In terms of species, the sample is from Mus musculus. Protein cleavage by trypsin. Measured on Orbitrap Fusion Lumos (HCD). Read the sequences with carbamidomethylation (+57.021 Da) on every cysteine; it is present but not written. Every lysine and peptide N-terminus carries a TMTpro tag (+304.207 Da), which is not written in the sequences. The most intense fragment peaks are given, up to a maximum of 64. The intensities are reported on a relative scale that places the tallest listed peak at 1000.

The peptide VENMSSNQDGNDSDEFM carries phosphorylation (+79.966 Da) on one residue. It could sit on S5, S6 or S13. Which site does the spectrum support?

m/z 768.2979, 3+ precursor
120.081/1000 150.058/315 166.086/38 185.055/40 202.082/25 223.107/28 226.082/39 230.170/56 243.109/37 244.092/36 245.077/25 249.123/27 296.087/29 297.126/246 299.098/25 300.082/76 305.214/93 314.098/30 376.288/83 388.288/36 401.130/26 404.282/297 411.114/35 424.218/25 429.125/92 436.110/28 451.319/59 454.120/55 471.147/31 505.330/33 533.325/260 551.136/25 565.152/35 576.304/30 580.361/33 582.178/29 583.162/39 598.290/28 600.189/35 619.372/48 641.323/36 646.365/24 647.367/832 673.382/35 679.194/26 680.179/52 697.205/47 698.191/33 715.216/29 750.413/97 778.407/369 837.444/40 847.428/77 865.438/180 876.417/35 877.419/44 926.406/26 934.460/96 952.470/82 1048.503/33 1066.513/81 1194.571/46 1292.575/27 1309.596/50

S13 is the modified position, so the peptide reads VENMSSNQDGNDS[Phospho]DEFM. On the basis of b6 at 952.470, b7 at 1066.513 and b9 at 1309.596, the site that fits is S13, not S6. The evidence from b5 at 865.438, b6 at 952.470 and b7 at 1066.513 fits S13 and not S5.

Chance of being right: 99%
Marked peaks:
m/z 150.06: y1
m/z 297.13: y2
m/z 404.28: b1
m/z 533.33: b2
m/z 647.37: b3
m/z 778.41: b4
m/z 865.44: b5
m/z 952.47: b6
m/z 1066.51: b7
m/z 1194.57: b8
m/z 1309.60: b9
m/z 847.43: b5-H2O
m/z 934.46: b6-H2O
m/z 1048.50: b7-H2O
m/z 1292.58: b9-NH3
m/z 376.29: a1
m/z 505.33: a2
m/z 619.37: a3
m/z 750.41: a4
m/z 837.44: a5
m/z 202.08: int. SN
m/z 226.08: int. EN-H2O
m/z 243.11: int. NQ
m/z 244.09: int. EN
m/z 245.08: int. DE
m/z 120.08: Imm-F
m/z 305.21: whole tag